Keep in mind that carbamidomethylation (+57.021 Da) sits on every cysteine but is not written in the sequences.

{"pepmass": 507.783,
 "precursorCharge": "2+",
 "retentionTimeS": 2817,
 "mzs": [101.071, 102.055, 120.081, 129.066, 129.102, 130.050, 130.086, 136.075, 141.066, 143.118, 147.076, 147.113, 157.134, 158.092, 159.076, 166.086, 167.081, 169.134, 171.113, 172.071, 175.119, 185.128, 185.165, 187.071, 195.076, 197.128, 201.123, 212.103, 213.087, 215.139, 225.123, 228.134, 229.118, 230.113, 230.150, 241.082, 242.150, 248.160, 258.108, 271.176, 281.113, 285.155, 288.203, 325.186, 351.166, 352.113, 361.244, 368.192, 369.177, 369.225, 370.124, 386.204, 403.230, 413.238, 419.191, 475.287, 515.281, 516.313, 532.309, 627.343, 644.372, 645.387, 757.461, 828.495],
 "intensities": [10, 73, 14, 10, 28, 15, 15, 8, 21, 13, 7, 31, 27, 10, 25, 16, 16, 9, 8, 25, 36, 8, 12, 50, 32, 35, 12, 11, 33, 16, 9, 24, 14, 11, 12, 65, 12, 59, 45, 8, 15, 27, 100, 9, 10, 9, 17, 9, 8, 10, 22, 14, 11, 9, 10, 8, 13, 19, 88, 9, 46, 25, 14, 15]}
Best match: ADALQLDLR
Assignment confidence: 99%
Modified residues: none; Chemical formula: C43H75N13O15; Intensity explained: 30%; Cleavages seen: 7 of 8; Peptide ends: one end was not made by the enzyme; Residues whose order the peaks leave open: A1-D2
Identified fragments: 288.203 -> y2; 187.071 -> b2; 644.372 -> y5; 258.108 -> b3; 175.119 -> y1; 159.076 -> a2; 516.313 -> y4; 828.495 -> y7; 386.204 -> y3-NH3; 757.461 -> y6; 230.113 -> a3; 403.230 -> y3; 158.092 -> y1-NH3; 101.071 -> imm Q; 627.343 -> y5-NH3; 271.176 -> y2-NH3

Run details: Sample organism: Synechococcus elongatus PCC 7942 = FACHB-805. The sample: strain: PCC 7942; material: isolated thylakoid membranes; genotype: wild type; medium: BG11; treatment: growth light (40 µmol photons m-2 s-1); time: 14 days. Enzyme used for proteolysis: trypsin. The data come from Q Exactive.